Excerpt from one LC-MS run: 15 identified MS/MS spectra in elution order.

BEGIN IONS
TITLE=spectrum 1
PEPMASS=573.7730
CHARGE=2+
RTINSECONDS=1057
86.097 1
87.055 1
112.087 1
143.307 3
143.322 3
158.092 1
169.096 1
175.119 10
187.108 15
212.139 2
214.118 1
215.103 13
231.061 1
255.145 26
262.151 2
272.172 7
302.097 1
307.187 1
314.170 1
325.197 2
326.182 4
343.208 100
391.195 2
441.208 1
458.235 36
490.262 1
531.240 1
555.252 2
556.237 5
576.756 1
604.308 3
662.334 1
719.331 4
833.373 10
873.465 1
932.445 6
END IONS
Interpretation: DVVNDNVESR, almost certain
Ions assigned: 175.119 -> y1+, 262.151 -> y2+, 391.195 -> y3+, 490.262 -> y4+, 604.308 -> y5+, 719.331 -> y6+, 833.373 -> y7+, 932.445 -> y8+, 215.103 -> b2+, 314.170 -> b3+, 158.092 -> y1-NH3+, 187.108 -> a2+, 87.055 -> imm. N, 112.087 -> imm. R-NH3

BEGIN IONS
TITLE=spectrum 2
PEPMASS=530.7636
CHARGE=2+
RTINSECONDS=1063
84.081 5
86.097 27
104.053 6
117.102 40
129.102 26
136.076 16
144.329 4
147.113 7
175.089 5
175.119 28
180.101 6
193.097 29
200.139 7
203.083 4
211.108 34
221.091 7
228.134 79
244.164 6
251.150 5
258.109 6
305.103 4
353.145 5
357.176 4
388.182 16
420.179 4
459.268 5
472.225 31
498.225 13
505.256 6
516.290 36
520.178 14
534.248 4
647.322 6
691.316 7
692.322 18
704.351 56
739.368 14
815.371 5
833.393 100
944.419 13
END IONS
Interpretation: VQEGMGGNLR, almost certain
Ions assigned: 175.119 -> y1+, 459.268 -> y4+, 516.290 -> y5+, 704.351 -> y7+, 833.393 -> y8+, 228.134 -> b2+, 357.176 -> b3+, 944.419 -> y9-NH3+, 472.225 -> y9-H2O++, 211.108 -> b2-NH3+, 200.139 -> a2+, 258.109 -> int. QE, 86.097 -> imm. L/I, 104.053 -> imm. M

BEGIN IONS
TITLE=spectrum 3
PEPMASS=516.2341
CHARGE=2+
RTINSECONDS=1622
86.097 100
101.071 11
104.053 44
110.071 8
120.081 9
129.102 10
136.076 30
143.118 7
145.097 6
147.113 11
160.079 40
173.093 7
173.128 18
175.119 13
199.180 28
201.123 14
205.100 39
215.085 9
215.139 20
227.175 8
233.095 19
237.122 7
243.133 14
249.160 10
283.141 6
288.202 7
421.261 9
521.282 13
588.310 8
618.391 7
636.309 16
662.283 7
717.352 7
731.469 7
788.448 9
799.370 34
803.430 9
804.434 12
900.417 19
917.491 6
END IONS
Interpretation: MTYDQFAR, almost certain
Ions assigned: 175.119 -> y1+, 521.282 -> y4+, 636.309 -> y5+, 799.370 -> y6+, 900.417 -> y7+, 233.095 -> b2+, 215.085 -> b2-H2O+, 205.100 -> a2+, 101.071 -> imm. Q, 104.053 -> imm. M, 120.081 -> imm. F, 136.076 -> imm. Y

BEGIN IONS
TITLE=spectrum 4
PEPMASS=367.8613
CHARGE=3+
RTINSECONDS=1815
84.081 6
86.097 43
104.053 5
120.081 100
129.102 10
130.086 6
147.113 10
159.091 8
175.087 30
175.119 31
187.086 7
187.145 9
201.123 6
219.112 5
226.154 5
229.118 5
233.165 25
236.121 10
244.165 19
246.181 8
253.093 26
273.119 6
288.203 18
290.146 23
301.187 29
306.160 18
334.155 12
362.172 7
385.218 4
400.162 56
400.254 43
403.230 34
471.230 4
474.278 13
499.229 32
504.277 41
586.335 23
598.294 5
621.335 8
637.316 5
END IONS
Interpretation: DHFVVTLDR, almost certain
Ions assigned: 175.119 -> y1+, 290.146 -> y2+, 403.230 -> y3+, 504.277 -> y4+, 253.093 -> b2+, 400.162 -> b3+, 499.229 -> b4+, 598.294 -> b5+, 273.119 -> y2-NH3+, 385.218 -> y3-H2O+, 201.123 -> int. VT, 229.118 -> int. LD, 86.097 -> imm. L/I, 120.081 -> imm. F

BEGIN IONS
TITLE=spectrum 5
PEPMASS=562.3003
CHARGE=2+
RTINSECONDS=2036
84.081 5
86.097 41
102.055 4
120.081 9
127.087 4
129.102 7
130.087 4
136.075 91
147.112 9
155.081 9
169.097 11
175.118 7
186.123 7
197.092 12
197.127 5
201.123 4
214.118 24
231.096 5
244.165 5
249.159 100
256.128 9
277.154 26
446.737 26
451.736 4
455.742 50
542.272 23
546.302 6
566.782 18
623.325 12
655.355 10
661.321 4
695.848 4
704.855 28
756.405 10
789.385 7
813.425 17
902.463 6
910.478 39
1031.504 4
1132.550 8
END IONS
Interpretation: VNPGTIGFYR, almost certain
Ions assigned: 175.118 -> y1+, 542.272 -> y4+, 655.355 -> y5+, 756.405 -> y6+, 813.425 -> y7+, 910.478 -> y8+, 455.742 -> y8++, 214.118 -> b2+, 446.737 -> y8-H2O++, 197.092 -> b2-NH3+, 186.123 -> a2+, 127.087 -> int. PG-CO, 155.081 -> int. PG, 256.128 -> int. PGT, 86.097 -> imm. L/I, 120.081 -> imm. F, 136.075 -> imm. Y
Probable second peptide in the scan: YIYLTELQDRNEK (3+), giving 147.112 -> y1+, 277.154 -> b2+, 546.302 -> y4+, 661.321 -> y5+, 789.385 -> y6+, 902.463 -> y7+, 1031.504 -> y8+

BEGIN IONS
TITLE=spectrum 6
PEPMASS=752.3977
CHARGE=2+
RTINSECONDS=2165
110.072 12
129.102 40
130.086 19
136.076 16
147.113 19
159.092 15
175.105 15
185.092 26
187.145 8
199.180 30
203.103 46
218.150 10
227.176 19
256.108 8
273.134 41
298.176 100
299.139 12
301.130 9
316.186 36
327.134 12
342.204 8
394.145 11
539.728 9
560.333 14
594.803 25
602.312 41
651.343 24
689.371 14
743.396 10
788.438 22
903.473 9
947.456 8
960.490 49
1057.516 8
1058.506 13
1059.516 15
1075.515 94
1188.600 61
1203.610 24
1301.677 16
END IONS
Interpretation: TTIIDGDVEAWRK, almost certain
Ions assigned: 147.113 -> y1+, 560.333 -> y4+, 689.371 -> y5+, 788.438 -> y6+, 903.473 -> y7+, 960.490 -> y8+, 1075.515 -> y9+, 1188.600 -> y10+, 594.803 -> y10++, 1301.677 -> y11+, 651.343 -> y11++, 203.103 -> b2+, 316.186 -> b3+, 129.102 -> y1-H2O+, 130.086 -> y1-NH3+, 185.092 -> b2-H2O+, 298.176 -> b3-H2O+, 175.105 -> a2+, 199.180 -> int. II-CO, 227.176 -> int. II, 342.204 -> int. IID, 159.092 -> imm. W

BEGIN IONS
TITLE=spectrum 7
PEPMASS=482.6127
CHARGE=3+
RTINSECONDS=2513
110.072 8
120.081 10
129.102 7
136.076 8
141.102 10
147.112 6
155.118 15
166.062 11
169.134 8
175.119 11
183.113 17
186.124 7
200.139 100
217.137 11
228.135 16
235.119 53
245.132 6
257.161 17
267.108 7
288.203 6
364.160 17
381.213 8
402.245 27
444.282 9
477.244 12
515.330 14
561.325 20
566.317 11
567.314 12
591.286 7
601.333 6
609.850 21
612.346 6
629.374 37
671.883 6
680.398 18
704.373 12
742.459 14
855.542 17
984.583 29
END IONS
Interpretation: NIPHEIININLR, almost certain
Ions assigned: 175.119 -> y1+, 288.203 -> y2+, 402.245 -> y3+, 515.330 -> y4+, 629.374 -> y5+, 742.459 -> y6+, 855.542 -> y7+, 984.583 -> y8+, 561.325 -> y9++, 609.850 -> y10++, 228.135 -> b2+, 591.286 -> b5+, 704.373 -> b6+, 612.346 -> y5-NH3+, 601.333 -> y10-NH3++, 200.139 -> a2+, 235.119 -> int. PH, 267.108 -> int. HE, 364.160 -> int. PHE, 477.244 -> int. IPHE, 110.072 -> imm. H

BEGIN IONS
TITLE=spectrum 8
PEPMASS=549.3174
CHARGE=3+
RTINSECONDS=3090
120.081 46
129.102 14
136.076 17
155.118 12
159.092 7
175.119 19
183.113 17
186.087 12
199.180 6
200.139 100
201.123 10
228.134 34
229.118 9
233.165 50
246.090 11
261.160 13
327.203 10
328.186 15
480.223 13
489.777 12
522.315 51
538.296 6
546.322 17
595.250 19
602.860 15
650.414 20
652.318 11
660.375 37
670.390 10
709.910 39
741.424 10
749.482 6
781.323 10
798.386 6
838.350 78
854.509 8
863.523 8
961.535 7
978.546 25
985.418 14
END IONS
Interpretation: NLVDLIDNVKPHIR, almost certain
Ions assigned: 175.119 -> y1+, 522.315 -> y4+, 650.414 -> y5+, 749.482 -> y6+, 863.523 -> y7+, 978.546 -> y8+, 489.777 -> y8++, 546.322 -> y9++, 602.860 -> y10++, 660.375 -> y11++, 709.910 -> y12++, 228.134 -> b2+, 327.203 -> b3+, 200.139 -> a2+, 201.123 -> int. DL-CO, 229.118 -> int. DL, 328.186 -> int. LVD
Probable second peptide in the scan: LFGWDSSMR (2+), giving 261.160 -> b2+, 480.223 -> y4+, 595.250 -> y5+, 838.350 -> y7+, 985.418 -> y8+

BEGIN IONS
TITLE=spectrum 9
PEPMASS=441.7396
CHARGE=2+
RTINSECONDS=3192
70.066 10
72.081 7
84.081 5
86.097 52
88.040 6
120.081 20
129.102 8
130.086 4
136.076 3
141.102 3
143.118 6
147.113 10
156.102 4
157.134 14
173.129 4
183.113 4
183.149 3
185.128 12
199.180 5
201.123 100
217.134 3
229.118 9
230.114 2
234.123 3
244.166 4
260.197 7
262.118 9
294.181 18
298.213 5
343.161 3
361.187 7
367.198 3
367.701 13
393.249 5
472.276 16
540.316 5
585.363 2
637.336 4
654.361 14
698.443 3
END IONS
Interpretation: DINFVFK, almost certain
Ions assigned: 147.113 -> y1+, 294.181 -> y2+, 393.249 -> y3+, 540.316 -> y4+, 654.361 -> y5+, 229.118 -> b2+, 343.161 -> b3+, 129.102 -> y1-H2O+, 130.086 -> y1-NH3+, 637.336 -> y5-NH3+, 88.040 -> a1+, 201.123 -> a2+, 234.123 -> int. NF-CO, 262.118 -> int. NF, 361.187 -> int. NFV, 72.081 -> imm. V, 84.081 -> imm. K-NH3, 86.097 -> imm. L/I, 120.081 -> imm. F

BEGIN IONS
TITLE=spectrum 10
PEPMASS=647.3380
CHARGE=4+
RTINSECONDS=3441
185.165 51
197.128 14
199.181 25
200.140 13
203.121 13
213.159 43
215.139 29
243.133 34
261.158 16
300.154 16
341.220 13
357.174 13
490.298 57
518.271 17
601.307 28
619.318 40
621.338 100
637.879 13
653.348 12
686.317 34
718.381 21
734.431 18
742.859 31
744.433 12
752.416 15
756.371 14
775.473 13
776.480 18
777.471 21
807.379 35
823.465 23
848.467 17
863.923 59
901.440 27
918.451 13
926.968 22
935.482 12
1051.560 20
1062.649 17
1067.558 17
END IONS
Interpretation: KGGGFATVSSAYKEQLNNLMTTLR, highly likely
Ions assigned: 490.298 -> y4+, 621.338 -> y5+, 734.431 -> y6+, 848.467 -> y7+, 518.271 -> b6+, 619.318 -> b7+, 718.381 -> b8+, 756.371 -> b15++, 926.968 -> b18++, 601.307 -> b7-H2O+, 918.451 -> b18-NH3++

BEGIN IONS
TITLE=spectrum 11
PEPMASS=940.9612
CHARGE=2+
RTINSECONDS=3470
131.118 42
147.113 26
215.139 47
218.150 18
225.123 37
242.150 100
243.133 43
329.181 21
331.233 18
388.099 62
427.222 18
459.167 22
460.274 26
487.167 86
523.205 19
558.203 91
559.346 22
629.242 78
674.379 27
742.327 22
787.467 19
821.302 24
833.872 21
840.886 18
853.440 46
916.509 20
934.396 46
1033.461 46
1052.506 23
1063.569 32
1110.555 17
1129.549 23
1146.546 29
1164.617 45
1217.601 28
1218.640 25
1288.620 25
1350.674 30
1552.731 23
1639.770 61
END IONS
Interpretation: LQSSDGETFEIDVEIAK, almost certain
Ions assigned: 147.113 -> y1+, 218.150 -> y2+, 331.233 -> y3+, 460.274 -> y4+, 559.346 -> y5+, 674.379 -> y6+, 787.467 -> y7+, 916.509 -> y8+, 1063.569 -> y9+, 1164.617 -> y10+, 1350.674 -> y12+, 1552.731 -> y14+, 1639.770 -> y15+, 242.150 -> b2+, 329.181 -> b3+, 225.123 -> b2-NH3+

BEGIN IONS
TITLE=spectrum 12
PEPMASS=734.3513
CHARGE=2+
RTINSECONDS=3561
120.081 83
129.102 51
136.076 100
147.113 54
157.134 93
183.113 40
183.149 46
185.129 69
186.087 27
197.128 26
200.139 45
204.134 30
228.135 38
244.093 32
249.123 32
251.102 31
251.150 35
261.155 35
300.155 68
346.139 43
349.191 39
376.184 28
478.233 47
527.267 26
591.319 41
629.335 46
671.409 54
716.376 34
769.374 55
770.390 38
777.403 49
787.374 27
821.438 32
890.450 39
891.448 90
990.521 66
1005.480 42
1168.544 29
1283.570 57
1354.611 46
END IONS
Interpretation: IADYNNWLEAMK, almost certain
Ions assigned: 147.113 -> y1+, 349.191 -> y3+, 478.233 -> y4+, 591.319 -> y5+, 777.403 -> y6+, 891.448 -> y7+, 1005.480 -> y8+, 1168.544 -> y9+, 1283.570 -> y10+, 1354.611 -> y11+, 185.129 -> b2+, 300.155 -> b3+, 129.102 -> y1-H2O+, 157.134 -> a2+, 136.076 -> imm. Y

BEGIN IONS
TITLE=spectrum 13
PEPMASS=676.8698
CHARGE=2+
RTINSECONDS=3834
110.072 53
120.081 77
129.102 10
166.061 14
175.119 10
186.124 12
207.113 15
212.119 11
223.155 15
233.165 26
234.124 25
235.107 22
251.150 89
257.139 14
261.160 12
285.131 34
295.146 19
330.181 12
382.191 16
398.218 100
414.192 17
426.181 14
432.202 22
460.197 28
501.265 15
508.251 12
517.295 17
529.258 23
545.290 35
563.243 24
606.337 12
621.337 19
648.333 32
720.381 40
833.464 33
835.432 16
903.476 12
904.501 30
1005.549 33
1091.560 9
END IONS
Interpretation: FSLTAINGNIFR, almost certain
Ions assigned: 175.119 -> y1+, 606.337 -> y5+, 720.381 -> y6+, 833.464 -> y7+, 904.501 -> y8+, 1005.549 -> y9+, 235.107 -> b2+, 330.181 -> b3-H2O+, 207.113 -> a2+, 120.081 -> imm. F

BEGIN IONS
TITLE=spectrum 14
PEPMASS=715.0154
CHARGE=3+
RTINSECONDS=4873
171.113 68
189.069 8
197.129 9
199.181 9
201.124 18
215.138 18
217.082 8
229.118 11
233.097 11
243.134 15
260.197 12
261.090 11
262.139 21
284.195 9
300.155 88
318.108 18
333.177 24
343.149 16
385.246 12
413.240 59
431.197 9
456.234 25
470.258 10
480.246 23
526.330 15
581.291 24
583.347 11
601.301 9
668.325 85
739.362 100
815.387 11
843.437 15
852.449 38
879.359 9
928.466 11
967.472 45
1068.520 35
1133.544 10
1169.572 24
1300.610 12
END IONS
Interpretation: AVEILGMEMTTDLASTFADK, almost certain
Ions assigned: 262.139 -> y2+, 333.177 -> y3+, 480.246 -> y4+, 581.291 -> y5+, 668.325 -> y6+, 739.362 -> y7+, 852.449 -> y8+, 967.472 -> y9+, 1068.520 -> y10+, 1169.572 -> y11+, 1300.610 -> y12+, 171.113 -> b2+, 300.155 -> b3+, 413.240 -> b4+, 583.347 -> b6+, 385.246 -> a4+, 189.069 -> int. GM, 201.124 -> int. VE-CO, 215.138 -> int. EI-CO, 217.082 -> int. TD, 229.118 -> int. VE, 233.097 -> int. MT, 243.134 -> int. EI, 261.090 -> int. ME, 284.195 -> int. ILG, 431.197 -> int. LGME

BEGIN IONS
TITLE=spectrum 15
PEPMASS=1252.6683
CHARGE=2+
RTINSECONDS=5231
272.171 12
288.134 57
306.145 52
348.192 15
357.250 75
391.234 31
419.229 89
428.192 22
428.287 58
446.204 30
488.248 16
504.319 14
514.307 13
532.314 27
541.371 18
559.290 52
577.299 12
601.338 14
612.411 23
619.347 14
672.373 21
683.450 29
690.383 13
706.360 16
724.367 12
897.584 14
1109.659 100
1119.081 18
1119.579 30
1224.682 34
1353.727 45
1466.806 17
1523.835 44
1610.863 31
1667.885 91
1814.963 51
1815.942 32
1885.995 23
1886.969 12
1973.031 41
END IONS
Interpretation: ASFLISAFGSGLEDPDTIAALAPLK, almost certain
Ions assigned: 357.250 -> y3+, 428.287 -> y4+, 541.371 -> y5+, 612.411 -> y6+, 683.450 -> y7+, 897.584 -> y9+, 1109.659 -> y11+, 1224.682 -> y12+, 1353.727 -> y13+, 1466.806 -> y14+, 1523.835 -> y15+, 1610.863 -> y16+, 1667.885 -> y17+, 1814.963 -> y18+, 1885.995 -> y19+, 1973.031 -> y20+, 306.145 -> b3+, 419.229 -> b4+, 532.314 -> b5+, 619.347 -> b6+, 690.383 -> b7+, 288.134 -> b3-H2O+, 514.307 -> b5-H2O+, 601.338 -> b6-H2O+, 672.373 -> b7-H2O+, 391.234 -> a4+, 504.319 -> a5+, 348.192 -> int. SFL

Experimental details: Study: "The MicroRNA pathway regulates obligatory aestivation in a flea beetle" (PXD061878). Taxon: Psylliodes chrysocephalus. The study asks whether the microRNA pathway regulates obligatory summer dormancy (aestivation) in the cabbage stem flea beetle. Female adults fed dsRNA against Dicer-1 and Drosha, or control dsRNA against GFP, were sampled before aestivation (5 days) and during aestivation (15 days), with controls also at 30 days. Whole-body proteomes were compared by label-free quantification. Conditions of this sample: material: whole body, adult females (pool of 4). Proteins were subjected to digestion with trypsin. Fragment spectra were generated by HCD and measured on Q Exactive.